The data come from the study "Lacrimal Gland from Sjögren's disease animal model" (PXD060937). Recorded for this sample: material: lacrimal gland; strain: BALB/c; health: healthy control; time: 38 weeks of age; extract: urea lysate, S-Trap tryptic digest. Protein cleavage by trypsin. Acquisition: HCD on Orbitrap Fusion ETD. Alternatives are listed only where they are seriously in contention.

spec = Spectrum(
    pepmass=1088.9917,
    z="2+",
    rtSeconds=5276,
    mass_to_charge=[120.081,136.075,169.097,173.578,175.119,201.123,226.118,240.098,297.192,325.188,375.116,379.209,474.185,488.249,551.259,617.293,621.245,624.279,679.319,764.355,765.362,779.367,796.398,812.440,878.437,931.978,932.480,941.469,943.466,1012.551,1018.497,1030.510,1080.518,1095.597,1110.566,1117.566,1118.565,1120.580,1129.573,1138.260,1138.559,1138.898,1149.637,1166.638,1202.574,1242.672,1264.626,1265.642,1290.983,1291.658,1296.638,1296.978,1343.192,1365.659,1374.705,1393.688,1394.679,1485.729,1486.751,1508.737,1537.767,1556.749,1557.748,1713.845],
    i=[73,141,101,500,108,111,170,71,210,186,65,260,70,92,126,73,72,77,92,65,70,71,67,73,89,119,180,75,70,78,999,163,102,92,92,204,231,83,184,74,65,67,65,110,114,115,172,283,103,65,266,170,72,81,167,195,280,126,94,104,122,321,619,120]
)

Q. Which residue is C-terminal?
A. R (arginine).

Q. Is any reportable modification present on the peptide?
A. Yes, it has methylthio (MMTS) blocking on C2.

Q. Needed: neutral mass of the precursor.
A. The m/z less the proton mass (1.00728), all multiplied by 2, is 2175.969 Da.

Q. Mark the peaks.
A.
175.119 y1
379.209 y3
551.259 y5
679.319 y6
1018.497 y9
1117.566 y10
1264.626 y11
1393.688 y12
1556.749 y13
621.245 b6
226.118 int. PAG
325.188 int. PAGV
375.116 int. C[Methylthio]PAG
488.249 int. PAGVY
617.293 int. PAGVYE
120.081 immonium F
136.075 immonium Y
1118.565 y10 M+1

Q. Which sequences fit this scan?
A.
- FC[Methylthio]PAGVYEFVPLEQGDGFR, 0.99

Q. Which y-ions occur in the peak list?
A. y1, y3, y5, y6, y9, y10, y11, y12 and y13.

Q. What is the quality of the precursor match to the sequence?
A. Since the calculated m/z is 1088.9952, the error works out to -3.2 ppm.

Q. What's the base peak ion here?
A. The ion observed at m/z 1018.497 is y9. It represents the last 9 residues (PLEQGDGFR), charge 1+.